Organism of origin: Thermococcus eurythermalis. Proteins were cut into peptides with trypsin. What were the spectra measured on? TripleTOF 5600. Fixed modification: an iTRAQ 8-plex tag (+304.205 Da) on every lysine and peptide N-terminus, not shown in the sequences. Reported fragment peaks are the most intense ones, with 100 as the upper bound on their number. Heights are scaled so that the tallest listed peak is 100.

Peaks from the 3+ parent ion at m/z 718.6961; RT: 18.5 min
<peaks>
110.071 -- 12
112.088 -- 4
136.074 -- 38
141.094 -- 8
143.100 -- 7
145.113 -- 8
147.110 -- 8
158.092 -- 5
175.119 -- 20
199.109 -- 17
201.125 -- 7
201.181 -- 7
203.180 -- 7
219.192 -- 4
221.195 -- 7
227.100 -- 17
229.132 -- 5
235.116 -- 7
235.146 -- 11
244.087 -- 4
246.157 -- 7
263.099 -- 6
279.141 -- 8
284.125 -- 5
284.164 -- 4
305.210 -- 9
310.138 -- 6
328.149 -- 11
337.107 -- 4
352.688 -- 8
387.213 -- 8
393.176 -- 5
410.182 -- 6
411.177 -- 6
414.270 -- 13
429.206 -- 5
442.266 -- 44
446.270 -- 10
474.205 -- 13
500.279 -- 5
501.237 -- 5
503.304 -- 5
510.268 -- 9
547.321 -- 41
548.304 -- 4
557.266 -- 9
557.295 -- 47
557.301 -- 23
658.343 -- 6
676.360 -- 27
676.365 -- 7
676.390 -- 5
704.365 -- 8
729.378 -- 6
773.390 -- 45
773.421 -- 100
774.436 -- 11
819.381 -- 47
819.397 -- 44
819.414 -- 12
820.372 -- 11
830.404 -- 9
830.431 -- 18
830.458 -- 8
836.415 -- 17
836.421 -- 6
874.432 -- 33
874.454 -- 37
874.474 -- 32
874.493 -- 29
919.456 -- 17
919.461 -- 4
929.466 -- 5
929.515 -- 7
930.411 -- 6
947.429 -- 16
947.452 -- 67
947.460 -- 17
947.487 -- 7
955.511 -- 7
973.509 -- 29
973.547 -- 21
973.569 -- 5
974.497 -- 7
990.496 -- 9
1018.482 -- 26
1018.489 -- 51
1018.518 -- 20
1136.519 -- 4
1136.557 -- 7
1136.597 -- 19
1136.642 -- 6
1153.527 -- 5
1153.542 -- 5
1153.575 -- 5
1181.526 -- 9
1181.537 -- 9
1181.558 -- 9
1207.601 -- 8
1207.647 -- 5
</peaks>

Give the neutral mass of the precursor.
Using (m/z − 1.00728) × 3, the mass is 2153.066 Da.

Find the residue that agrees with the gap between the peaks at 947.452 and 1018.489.
The residue matching the gap of 71.037 is alanine (A), residue mass 71.037.

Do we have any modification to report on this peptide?
Modifications to report: none.

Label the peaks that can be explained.
175.119 = y1+ +R; 246.157 = y2+ +A; 446.270 = y4+ +TV; 547.321 = y5+ +T; 676.360 = y6+ +E; 773.421 = y7+ +P; 387.213 = y7++; 874.454 = y8+ +T; 973.547 = y9+ +V; 1136.597 = y10+ +Y; 1207.647 = y11+ +A; 442.266 = b1+ +H; 557.301 = b2+ +D; 704.365 = b3+ +F; 352.688 = b3++; 819.397 = b4+ +D; 947.452 = b5+ +Q; 1018.489 = b6+ +A; 1181.558 = b7+ +Y; 990.496 = b15++; 158.092 = y1-NH3+; 229.132 = y2-NH3+; 658.343 = y6-H2O+; 955.511 = y9-H2O+; 929.466 = b5-H2O+; 930.411 = b5-NH3+; 501.237 = b6-NH3++; 414.270 = a1+; 676.365 = a3+; 919.461 = a5+; 1153.575 = a7+; 199.109 = int. TP; 201.125 = int. VT; 227.100 = int. PE; 263.099 = int. DF; 310.138 = int. TPE-H2O; 328.149 = int. TPE; 429.206 = int. TPET; 110.071 = imm H; 112.088 = imm R-NH3; 136.074 = imm Y; 305.210 = whole tag; 774.436 = y7+ iso1

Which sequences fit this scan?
{"HDFDQAYVTPETTVAR": "99%"}

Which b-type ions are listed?
b1, b2, b3, b4, b5, b6, b7 and b15.

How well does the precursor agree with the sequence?
The expected m/z is 718.6971, making the error -1.5 ppm.

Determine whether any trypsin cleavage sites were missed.
Missed cleavages: none.

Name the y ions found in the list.
y1, y2, y4, y5, y6, y7, y8, y9, y10 and y11.